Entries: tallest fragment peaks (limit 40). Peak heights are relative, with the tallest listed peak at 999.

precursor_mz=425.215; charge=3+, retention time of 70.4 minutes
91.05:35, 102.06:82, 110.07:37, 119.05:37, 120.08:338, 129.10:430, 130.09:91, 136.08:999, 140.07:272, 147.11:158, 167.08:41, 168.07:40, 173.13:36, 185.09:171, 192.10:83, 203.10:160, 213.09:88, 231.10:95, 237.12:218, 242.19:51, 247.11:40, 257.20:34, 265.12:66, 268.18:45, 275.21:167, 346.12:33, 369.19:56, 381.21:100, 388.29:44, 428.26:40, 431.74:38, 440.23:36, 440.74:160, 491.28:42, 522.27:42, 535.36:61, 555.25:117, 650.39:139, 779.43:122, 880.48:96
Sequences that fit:
#1 ETYTEDFIKK, 0.99
Mods: none | Matched intensity: 79% | Bonds covered: 8 of 9 | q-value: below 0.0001 | Species: Homo sapiens | Neutral mass: 1272.623 Da
Fragment annotation:
136.08	Imm-Y
129.10	y1-H2O+
120.08	Imm-F
237.12	int(TY-CO)
275.21	y2+
203.10	a2+
440.74	y7++
147.11	y1+
650.39	y5+
779.43	y6+
381.21	y6-H2O++
880.48	y7+
231.10	b2+
130.09	y1-NH3+
213.09	b2-H2O+
102.06	a1+
265.12	int(TY)
535.36	y4+
242.19	int(IK)
268.18	y4++
388.29	y3+
522.27	y8++
247.11	int(TY-H2O)
431.74	y7-H2O++
257.20	y2-H2O+
346.12	int(TED)

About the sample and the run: The study covers Homo sapiens and Mus musculus. Proteins were proteolysed with trypsin. Data were collected on Q Exactive.